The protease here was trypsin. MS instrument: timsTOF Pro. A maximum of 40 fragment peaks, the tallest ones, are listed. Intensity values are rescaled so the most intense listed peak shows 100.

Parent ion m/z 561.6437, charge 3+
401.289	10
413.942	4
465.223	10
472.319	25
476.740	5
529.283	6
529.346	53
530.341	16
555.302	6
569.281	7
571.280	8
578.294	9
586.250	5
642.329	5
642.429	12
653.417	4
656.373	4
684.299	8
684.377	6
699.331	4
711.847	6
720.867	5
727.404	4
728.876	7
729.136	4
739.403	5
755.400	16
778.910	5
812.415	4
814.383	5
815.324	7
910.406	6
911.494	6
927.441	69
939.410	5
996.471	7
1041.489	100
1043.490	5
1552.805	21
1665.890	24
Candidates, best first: {"LLDEGRAGENVGALLR": "highly likely, 90%"}
Mods: none
Calculated monoisotopic mass: 1681.9111 Da
Bonds covered: 7 of 15
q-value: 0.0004
Stretches of unproven order: D3-R6, E9-V11, L14-R16
Peak assignments: 401.289 (y3), 472.319 (y4), 529.346 (y5), 569.281 (b11-17^2), 656.373 (a6), 684.377 (b6), 727.404 (a7), 728.876 (y14^2), 755.400 (b7), 812.415 (b8), 911.494 (y9-17), 1552.805 (y15-17)